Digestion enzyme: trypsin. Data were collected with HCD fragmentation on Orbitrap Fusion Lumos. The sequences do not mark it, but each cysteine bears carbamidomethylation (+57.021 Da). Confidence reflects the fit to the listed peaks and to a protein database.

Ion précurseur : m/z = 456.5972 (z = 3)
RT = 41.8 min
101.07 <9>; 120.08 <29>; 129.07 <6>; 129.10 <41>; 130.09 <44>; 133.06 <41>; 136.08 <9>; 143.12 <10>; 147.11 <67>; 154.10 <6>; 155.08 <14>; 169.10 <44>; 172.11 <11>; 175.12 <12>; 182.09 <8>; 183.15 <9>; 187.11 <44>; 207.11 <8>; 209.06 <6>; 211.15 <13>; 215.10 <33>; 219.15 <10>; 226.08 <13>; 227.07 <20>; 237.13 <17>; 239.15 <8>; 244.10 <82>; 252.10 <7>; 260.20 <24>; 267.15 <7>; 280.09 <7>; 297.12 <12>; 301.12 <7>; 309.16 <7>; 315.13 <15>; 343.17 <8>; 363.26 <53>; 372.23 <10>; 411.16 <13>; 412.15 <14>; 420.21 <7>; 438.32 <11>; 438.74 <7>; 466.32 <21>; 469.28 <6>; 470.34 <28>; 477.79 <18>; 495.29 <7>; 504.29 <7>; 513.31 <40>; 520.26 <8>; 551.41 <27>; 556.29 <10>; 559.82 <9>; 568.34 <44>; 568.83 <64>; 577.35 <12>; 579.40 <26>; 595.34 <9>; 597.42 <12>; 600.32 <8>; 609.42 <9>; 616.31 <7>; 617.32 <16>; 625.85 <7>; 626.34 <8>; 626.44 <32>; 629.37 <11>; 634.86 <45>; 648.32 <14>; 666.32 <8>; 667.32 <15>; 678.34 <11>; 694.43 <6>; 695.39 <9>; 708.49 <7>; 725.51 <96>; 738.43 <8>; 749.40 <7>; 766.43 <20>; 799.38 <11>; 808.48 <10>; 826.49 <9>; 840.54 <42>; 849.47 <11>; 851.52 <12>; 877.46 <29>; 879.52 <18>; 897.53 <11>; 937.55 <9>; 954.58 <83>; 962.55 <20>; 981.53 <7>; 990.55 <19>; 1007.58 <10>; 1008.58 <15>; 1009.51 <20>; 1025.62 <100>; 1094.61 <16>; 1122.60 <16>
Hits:
1) VDQANDVRPLIK	near certain, 99%
Modifications: none; Theoretical neutral mass: 1366.7569 Da; Error: +9.4 ppm; Backbone bonds with an ion: 10 of 11; Observed mass: 1366.770 Da; Residues whose order the peaks leave open: P9-L10
Peaks accounted for: 1025.62 y9+, 725.51 y6+, 954.58 y8+, 244.10 int. DQ, 147.11 y1+, 568.83 y10-NH3++, 363.26 y6++, 634.86 y11++, 130.09 y1-NH3+, 568.34 y10-H2O++, 187.11 a2+, 840.54 y7+, 129.10 y1-H2O+, 513.31 y9++, 215.10 b2+, 626.44 y5+, 470.34 y4+, 260.20 y2+, 466.32 int. VRPL, 477.79 y8++, 1008.58 y9-NH3+, 315.13 int. DQA, 211.15 int. PL, 937.55 y8-NH3+, 101.07 imm Q, 183.15 int. PL-CO, 609.42 y5-NH3+, 343.17 b3+, 626.34 y11-NH3++, 708.49 y6-NH3+, 301.12 int. AND, 625.85 y11-H2O++, 469.28 y8-NH3++